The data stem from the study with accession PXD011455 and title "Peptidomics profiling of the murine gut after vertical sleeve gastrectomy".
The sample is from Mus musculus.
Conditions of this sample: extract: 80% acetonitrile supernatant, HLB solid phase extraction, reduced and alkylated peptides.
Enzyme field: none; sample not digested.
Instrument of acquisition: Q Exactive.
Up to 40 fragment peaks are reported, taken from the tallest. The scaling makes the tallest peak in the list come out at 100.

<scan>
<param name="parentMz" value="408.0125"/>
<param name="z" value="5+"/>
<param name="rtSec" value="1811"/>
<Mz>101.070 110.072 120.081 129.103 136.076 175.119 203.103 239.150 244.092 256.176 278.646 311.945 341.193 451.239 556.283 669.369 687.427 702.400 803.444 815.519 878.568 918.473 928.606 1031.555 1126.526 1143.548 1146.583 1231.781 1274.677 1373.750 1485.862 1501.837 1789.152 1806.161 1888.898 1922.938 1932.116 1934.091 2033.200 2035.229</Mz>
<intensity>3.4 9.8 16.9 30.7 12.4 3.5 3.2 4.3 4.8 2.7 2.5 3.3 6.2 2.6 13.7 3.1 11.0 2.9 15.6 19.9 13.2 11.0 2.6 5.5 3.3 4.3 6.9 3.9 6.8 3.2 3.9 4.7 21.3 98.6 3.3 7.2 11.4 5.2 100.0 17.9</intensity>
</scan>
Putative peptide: LNEIKNHFQDQISQHGK
Probability correct: 0.90
Modifications: none | Molecular formula: C88H138N28O28 | Monoisotopic mass: 2035.0235 Da | Mass error: +1.3 ppm | Intensity explained: 19% | Bond coverage: 4 of 16 | Measured neutral mass: 2035.026 Da | Stretches of unproven order: N2-Q11, S13-Q14, H15-K17
Peak assignments: 129.10: y1-H2O, 120.08: immonium F, 556.28: y5, 110.07: immonium H, 1922.94: y16, 341.19: y3, 101.07: immonium Q, 669.37: y6, 451.24: y4-H2O, 278.65: y5++